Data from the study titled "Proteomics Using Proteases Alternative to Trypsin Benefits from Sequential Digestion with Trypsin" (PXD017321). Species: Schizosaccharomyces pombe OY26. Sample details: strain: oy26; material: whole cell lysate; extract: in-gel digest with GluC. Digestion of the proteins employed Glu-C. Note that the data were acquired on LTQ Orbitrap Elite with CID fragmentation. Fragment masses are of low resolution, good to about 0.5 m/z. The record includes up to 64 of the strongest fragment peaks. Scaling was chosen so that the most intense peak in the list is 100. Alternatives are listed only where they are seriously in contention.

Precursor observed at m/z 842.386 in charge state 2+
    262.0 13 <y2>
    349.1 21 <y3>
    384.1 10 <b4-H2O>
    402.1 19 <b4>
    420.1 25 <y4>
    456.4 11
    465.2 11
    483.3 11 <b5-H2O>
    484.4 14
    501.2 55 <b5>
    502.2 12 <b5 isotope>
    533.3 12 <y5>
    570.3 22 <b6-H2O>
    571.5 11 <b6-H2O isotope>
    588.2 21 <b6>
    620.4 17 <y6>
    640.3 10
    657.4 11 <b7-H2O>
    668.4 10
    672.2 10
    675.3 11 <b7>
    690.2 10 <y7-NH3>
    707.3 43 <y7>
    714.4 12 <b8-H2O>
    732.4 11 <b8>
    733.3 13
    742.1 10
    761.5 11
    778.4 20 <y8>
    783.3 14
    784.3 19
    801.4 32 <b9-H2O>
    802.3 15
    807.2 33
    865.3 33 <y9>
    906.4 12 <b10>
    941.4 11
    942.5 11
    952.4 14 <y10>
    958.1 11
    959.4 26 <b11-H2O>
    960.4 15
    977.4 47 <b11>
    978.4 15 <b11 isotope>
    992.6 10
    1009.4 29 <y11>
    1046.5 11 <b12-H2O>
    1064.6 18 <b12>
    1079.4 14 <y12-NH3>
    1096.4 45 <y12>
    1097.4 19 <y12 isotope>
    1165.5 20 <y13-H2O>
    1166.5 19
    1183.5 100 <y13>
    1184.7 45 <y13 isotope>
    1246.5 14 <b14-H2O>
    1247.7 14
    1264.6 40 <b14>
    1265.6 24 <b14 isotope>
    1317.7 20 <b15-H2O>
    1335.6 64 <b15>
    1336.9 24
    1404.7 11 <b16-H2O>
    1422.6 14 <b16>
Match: VTSNVSSGSSASSLASNE, secure
Modified residues: none | Calculated monoisotopic mass: 1682.7595 Da | Intensity explained: 78% | Measured neutral mass: 1682.757 Da | Stretches of unproven order: V1-N4, N17-E18